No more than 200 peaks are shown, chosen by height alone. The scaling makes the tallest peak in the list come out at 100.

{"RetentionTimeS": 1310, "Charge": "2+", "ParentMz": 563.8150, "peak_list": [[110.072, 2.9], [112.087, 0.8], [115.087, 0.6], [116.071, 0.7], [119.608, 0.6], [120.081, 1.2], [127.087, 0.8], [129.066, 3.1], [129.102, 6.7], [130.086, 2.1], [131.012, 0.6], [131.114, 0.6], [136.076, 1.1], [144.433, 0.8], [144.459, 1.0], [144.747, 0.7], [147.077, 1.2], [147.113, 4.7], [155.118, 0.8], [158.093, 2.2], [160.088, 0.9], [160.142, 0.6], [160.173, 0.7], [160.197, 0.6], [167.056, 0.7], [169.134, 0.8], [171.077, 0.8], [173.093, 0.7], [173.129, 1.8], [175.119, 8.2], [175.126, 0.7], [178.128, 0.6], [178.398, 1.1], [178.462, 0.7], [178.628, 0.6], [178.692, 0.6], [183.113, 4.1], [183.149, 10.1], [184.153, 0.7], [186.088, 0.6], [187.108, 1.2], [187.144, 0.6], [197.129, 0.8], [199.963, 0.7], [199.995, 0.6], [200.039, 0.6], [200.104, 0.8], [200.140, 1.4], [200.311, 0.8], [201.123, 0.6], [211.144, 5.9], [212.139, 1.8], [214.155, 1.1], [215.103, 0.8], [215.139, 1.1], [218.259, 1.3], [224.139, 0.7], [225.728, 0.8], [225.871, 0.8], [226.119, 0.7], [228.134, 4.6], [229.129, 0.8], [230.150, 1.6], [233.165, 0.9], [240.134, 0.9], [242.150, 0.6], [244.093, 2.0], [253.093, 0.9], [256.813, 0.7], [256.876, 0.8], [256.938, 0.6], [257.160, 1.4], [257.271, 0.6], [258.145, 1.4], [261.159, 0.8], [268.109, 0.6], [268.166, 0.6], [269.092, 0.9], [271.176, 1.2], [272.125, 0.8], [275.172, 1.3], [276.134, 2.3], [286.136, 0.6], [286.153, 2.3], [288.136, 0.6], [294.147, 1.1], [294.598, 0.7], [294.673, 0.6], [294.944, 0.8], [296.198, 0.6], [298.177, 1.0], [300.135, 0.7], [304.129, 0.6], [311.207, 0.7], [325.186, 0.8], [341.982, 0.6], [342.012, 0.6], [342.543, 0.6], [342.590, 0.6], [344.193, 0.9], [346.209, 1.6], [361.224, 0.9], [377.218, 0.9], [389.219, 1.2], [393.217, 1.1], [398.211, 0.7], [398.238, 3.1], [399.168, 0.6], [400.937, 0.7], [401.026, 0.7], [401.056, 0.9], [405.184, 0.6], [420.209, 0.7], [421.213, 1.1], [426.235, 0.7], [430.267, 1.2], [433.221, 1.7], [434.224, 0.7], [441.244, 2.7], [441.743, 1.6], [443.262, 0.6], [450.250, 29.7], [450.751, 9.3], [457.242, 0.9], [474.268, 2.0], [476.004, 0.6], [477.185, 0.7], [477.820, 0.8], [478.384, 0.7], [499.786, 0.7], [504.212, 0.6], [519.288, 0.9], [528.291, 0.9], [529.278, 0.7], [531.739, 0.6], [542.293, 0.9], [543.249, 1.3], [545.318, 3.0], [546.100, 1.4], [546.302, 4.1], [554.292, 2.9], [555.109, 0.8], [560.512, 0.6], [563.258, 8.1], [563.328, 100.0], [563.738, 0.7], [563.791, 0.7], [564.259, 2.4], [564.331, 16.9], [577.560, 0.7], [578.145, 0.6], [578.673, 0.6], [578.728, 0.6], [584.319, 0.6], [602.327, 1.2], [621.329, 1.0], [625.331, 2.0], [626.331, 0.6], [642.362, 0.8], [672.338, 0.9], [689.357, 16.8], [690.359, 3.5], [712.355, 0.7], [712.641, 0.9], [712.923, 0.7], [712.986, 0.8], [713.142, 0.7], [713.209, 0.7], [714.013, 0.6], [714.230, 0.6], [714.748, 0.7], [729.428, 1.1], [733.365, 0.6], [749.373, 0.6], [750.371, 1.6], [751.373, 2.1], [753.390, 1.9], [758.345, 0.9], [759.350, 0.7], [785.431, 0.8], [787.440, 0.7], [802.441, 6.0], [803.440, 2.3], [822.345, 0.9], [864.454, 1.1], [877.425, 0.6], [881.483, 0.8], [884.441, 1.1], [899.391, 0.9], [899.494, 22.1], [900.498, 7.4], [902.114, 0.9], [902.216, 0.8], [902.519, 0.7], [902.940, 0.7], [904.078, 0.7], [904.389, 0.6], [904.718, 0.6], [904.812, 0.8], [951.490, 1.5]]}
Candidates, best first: {"GAVPLSQQAQK": 0.99}
Cleavages seen: 9 of 10; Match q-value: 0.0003; Neutral mass: 1125.615 Da
Ions assigned:
b2 129.07
y1-H2O 129.10
y1-NH3 130.09
y1 147.11
int. VP-CO 169.13
int. LS-CO 173.13
int. LS-H2O 183.11
int. PL-CO 183.15
int. PL-CO M+1 184.15
int. VP 197.13
int. QA 200.10
a3 200.14
int. LS 201.12
int. PL 211.14
b3 228.13
y2-H2O 257.16
y2-NH3 258.15
int. AVP 268.17
y2 275.17
int. PLS 298.18
b4 325.19
y3 346.21
int. PLSQ 426.24
y8-H2O(2+) 441.24
y8-H2O(2+) M+1 441.74
y8(2+) 450.25
y8(2+) M+1 450.75
y4-NH3 457.24
y4 474.27
y9(2+) 499.79
int. PLSQQ 554.29
y5 602.33
int. PLSQQA 625.33
int. PLSQQA M+1 626.33
y6 689.36
y6 M+1 690.36
y7 802.44
y7 M+1 803.44
y8-H2O 881.48
y8 899.49
y8 M+1 900.50

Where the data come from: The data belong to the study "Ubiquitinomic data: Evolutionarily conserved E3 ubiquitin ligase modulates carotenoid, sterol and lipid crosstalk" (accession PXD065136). Taxon: Phaffia rhodozyma. Sample conditions: strain: CBS 6938; material: cells; time: 12 h culture; extract: K-ε-GG ubiquitin remnant peptide enrichment. enzyme=trypsin. The peptide ions were fragmented by HCD; the mass spectrometer was Q Exactive HF-X.